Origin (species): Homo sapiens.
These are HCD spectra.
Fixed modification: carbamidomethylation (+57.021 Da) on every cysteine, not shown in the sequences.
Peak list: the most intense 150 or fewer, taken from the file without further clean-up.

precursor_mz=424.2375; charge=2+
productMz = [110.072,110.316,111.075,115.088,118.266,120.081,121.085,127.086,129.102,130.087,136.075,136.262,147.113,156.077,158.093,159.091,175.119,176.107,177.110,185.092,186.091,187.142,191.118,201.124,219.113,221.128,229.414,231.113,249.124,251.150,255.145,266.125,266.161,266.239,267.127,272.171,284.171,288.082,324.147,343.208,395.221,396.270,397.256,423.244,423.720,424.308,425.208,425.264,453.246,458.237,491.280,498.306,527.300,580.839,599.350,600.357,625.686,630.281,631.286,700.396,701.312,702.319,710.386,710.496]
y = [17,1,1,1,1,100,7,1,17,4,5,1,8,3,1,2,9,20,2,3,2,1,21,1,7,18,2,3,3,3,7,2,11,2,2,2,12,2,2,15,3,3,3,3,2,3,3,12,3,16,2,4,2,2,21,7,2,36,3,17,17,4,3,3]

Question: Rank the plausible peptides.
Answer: FTTTIHK, near certain

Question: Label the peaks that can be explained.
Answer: [(110.072, "immonium H"), (111.075, "immonium H isotope"), (120.081, "immonium F"), (121.085, "immonium F isotope"), (129.102, "y1-H2O"), (130.087, "y1-NH3"), (147.113, "y1"), (221.128, "a2"), (231.113, "b2-H2O"), (249.124, "b2"), (251.150, "IH internal"), (266.161, "y2-H2O"), (284.171, "y2"), (397.256, "y3"), (453.246, "TTIH internal"), (498.306, "y4"), (599.350, "y5"), (600.357, "y5 isotope"), (700.396, "y6")]

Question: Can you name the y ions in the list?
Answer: y1, y2, y3, y4, y5 and y6.

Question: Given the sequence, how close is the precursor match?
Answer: Calculated m/z: 424.2373; error: +0.6 ppm.

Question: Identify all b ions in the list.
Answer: b2.

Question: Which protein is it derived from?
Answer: Mitotic spindle assembly checkpoint protein MAD2A (MAD2L1, Q13257), residues 186 to 192.